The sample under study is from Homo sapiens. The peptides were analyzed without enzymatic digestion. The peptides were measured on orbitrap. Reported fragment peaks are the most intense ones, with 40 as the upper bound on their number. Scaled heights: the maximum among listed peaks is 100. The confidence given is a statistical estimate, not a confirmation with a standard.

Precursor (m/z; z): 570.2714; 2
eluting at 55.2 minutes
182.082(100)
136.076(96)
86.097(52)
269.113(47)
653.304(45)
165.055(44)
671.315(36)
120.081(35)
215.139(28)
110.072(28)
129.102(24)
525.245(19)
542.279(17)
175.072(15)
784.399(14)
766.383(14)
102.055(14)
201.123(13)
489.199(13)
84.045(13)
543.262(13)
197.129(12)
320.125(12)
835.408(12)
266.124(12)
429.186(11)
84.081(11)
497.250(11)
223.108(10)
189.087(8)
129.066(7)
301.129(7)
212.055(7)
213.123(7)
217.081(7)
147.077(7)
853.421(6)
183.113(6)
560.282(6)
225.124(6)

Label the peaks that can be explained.
y(1) 182.082; y(2) 269.113; b(4) 543.262; b(5) 671.315; b(6) 784.399; b(2)-18 225.124; b(4)-18 525.245; b(5)-18 653.304; b(6)-18 766.383; b(7)-18 853.421; a(1) 102.055; a(2) 215.139; int(SS-28) 147.077; int(SS) 175.072; int(IS-18) 183.113; int(IS) 201.123; int(HQ) 266.124; int(YH) 301.129; int(YHQ) 429.186; imm E-18 84.045; imm L/I 86.097; imm H 110.072; imm Y 136.076

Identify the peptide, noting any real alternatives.
ELYHQISSY - very strong, 99%

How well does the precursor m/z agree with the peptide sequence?
A theoretical m/z of 570.2720 puts the error at -1.1 ppm.

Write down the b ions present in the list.
b4, b5 and b6.